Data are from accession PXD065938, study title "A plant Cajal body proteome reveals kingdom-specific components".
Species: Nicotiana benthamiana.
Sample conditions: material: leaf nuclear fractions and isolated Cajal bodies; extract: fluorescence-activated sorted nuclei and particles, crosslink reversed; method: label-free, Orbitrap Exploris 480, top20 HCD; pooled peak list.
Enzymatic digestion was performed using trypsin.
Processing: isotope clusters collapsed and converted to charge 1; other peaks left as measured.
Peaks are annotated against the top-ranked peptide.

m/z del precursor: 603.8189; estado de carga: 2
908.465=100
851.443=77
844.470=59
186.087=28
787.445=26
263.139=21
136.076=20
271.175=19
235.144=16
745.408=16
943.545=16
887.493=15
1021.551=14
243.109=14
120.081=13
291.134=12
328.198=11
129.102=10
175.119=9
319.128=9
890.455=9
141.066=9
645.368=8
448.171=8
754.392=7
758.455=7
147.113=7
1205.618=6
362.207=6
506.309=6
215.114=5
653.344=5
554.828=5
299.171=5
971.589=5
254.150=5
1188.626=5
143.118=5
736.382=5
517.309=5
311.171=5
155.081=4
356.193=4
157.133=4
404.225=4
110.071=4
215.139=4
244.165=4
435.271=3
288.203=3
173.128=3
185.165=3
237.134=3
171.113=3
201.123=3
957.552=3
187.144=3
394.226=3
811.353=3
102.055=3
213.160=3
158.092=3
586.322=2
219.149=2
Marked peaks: y1 175.119, y2 288.203, y3 435.271, y4 506.309, y5 653.344, y6 754.392, y7 851.443, y8 908.465, y9 1021.551, b3 186.087, b4 299.171, b5 356.193, y2-NH3 271.175, y6-H2O 736.382, y7-CH4SO 787.445, y8-CH4SO 844.470, y8-H2O 890.455, y9-CH4SO 957.552, a3 158.092, a5 328.198, int. LG-CO 143.118, int. GP 155.081, int. LG 171.113, imm F 120.081
Best hit: GGALGPTM(ox)AFLR
Assignment confidence: very strong
Formula: C53H87N15O15S | Precursor error: +0.5 ppm | Explained intensity: 60% | Bond coverage: 9 of 11 | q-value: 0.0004 | Precursor neutral mass: 1205.623 Da | Order taken from the database: G1-A3